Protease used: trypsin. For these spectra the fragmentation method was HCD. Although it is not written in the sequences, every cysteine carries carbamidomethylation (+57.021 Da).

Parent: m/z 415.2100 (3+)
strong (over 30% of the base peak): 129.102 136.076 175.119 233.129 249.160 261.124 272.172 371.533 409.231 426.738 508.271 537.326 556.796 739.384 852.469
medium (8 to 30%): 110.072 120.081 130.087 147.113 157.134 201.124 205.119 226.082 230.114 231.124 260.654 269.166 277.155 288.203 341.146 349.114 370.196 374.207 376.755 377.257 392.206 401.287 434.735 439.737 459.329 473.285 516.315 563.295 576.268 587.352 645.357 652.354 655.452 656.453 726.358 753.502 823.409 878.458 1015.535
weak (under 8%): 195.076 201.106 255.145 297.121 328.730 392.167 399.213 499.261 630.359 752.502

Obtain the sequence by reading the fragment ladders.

A neutral mass of 1242.608 Da follows from the precursor at m/z 415.2100 with charge 3+.

Series: y; read from: C-terminus; start: water plus a proton (19.018):
y1 175.119: +156.101 = R
y2 272.172: +97.053 = P
y3 409.231: +137.059 = H
y4 537.326: +128.095 = K
y5 652.354: +115.028 = D
y6 739.384: +87.030 = S
y7 852.469: +113.085 = L/I
y8 1015.535: +163.066 = Y
Subtract the last y ion from the whole peptide (MH+): 228.08 = possibly M + P, or N + N (order not shown)

These singly charged ions give only part of the sequence: (228.08 Da)YLSDKHPR. Mass does not tell L from I, so L stands for either.

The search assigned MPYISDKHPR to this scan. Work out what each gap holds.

228.08 = MP (calculated 228.093)
The whole peptide comes to 1242.618 Da, against 1242.608 measured.

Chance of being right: 0.90
Matched peaks:
m/z 175.119: y1
m/z 272.172: y2
m/z 409.231: y3
m/z 205.119: y3 2+
m/z 537.326: y4
m/z 269.166: y4 2+
m/z 652.354: y5
m/z 739.384: y6
m/z 370.196: y6 2+
m/z 852.469: y7
m/z 426.738: y7 2+
m/z 1015.535: y8
m/z 508.271: y8 2+
m/z 556.796: y9 2+
m/z 371.533: y9 3+
m/z 392.167: b3
m/z 255.145: y2-NH3
m/z 392.206: y3-NH3
m/z 260.654: y4-NH3 2+
m/z 499.261: y8-H2O 2+
m/z 201.106: a2
m/z 201.124: int(IS)
m/z 233.129: int(PY-CO)
m/z 249.160: int(YI-CO)
m/z 261.124: int(PY)
m/z 277.155: int(YI)
m/z 374.207: int(PYI)
m/z 576.268: int(PYISD)
m/z 110.072: H immonium
m/z 136.076: Y immonium